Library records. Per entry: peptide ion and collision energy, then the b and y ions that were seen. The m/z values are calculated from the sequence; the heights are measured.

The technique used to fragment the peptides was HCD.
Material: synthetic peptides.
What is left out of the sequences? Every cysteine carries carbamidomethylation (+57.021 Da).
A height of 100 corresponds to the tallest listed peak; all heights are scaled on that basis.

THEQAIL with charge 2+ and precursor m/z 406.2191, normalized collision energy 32
132.102 61 y1
239.114 49 b2
245.186 5 y2
248.611 6 b4^2+
284.130 2 b5^2+
368.156 37 b3
496.215 74 b4
567.252 100 b5
680.336 7 b6

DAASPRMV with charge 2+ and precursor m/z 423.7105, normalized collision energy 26
118.086 1 y1
187.071 64 b2
251.644 8 y4^2+
258.108 22 b3
295.160 4 y5^2+
330.679 1 y6^2+
345.140 6 b4
405.228 2 y3
502.281 70 y4
589.313 75 y5
660.350 100 y6
729.335 1 b7

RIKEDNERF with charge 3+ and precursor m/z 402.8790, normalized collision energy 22
166.086 9 y1
264.169 27 b4^2+
270.192 25 b2
283.140 4 y4^2+
321.682 100 b5^2+
322.187 41 y2
340.654 4 y5^2+
378.704 5 b6^2+
398.287 32 b3
443.225 5 b7^2+
451.230 43 y3
469.222 7 y7^2+
521.275 5 b8^2+
525.764 5 y8^2+
527.330 20 b4
565.273 73 y4
642.357 5 b5
680.300 30 y5
809.342 7 y6
937.437 2 y7

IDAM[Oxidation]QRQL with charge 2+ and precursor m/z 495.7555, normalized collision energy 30
132.102 7 y1
229.118 58 b2
260.160 3 y2
300.155 18 b3
346.181 6 y5^2+
366.179 4 b6^2+
381.700 16 y6^2+
416.262 15 y3
430.208 8 b7^2+
439.213 7 y7^2+
447.191 5 b4
544.320 33 y4
691.356 25 y5
731.350 5 b6
762.393 69 y6
859.409 10 b7
877.420 100 y7

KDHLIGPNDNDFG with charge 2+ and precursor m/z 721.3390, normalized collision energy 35
223.108 41 y2
244.129 16 b2
332.692 3 b6^2+
338.135 3 y3
381.188 26 b3
438.240 5 b8^2+
494.272 68 b4
495.754 15 b9^2+
552.775 7 b10^2+
607.356 100 b5
610.289 27 b11^2+
664.378 25 b6
683.823 2 b12^2+
778.300 6 y7
835.322 14 y8
875.473 8 b8
948.406 3 y9
990.500 7 b9
1104.543 5 b10
1219.570 17 b11

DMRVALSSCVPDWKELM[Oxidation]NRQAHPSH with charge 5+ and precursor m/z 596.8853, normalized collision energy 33
156.077 100 y1
243.109 11 y2
247.075 1 b2
287.144 7 b5^2+
340.162 56 y3
343.686 3 b6^2+
387.202 9 b7^2+
403.176 10 b3
477.220 2 y4
488.577 1 y12^3+
502.244 14 b4
547.251 1 y9^2+
548.258 1 y5
550.604 14 y13^3+
573.281 62 b5
588.946 4 y14^3+
603.793 4 y10^2+
621.297 59 y15^3+
654.320 10 y16^3+
668.315 11 y11^2+
676.316 1 y6
686.365 32 b6
707.663 2 y17^3+
732.362 8 y12^2+
736.674 3 y18^3+
765.685 3 y19^3+
773.397 9 b7
823.395 2 b14^2+
825.402 9 y13^2+
832.417 2 y7
860.429 5 b8
882.915 3 y14^2+
931.442 28 y15^2+
1020.460 5 b9

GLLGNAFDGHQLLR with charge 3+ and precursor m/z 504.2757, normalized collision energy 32
171.113 43 b2
175.119 21 y1
284.197 6 b3
288.203 14 y2
333.706 6 y5^2+
341.218 2 b4
362.217 14 y6^2+
401.287 18 y3
419.730 17 y7^2+
493.264 45 y8^2+
528.783 46 y9^2+
529.346 26 y4
585.804 28 y10^2+
614.315 100 y11^2+
666.405 17 y5
670.857 43 y12^2+
723.426 52 y6
838.453 69 y7
985.521 44 y8
1056.558 13 y9
1170.601 1 y10
1227.623 2 y11